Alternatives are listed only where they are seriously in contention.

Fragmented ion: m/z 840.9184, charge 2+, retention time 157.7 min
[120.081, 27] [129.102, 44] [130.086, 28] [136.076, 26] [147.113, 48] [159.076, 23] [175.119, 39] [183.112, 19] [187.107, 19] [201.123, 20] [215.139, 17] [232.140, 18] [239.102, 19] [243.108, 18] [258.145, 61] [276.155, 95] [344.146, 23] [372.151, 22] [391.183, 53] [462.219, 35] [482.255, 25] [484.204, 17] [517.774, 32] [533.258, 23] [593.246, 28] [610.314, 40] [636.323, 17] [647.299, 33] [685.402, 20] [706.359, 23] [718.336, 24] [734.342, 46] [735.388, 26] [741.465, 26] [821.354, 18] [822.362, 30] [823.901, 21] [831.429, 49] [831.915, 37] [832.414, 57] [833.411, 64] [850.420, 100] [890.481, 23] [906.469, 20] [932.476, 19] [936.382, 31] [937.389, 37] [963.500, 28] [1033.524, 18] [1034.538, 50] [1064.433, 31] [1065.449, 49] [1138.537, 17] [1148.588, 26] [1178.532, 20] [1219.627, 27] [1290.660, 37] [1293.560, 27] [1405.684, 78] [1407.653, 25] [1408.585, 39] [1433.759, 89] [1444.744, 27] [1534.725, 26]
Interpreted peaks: -
Candidates: unidentified

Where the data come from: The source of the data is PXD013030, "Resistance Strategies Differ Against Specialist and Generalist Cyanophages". Recorded for this sample: organism: Synechococcus; treatment: cyanophage infection. Proteins were proteolysed with trypsin. The spectra come from Q Exactive, and fragmentation was by HCD.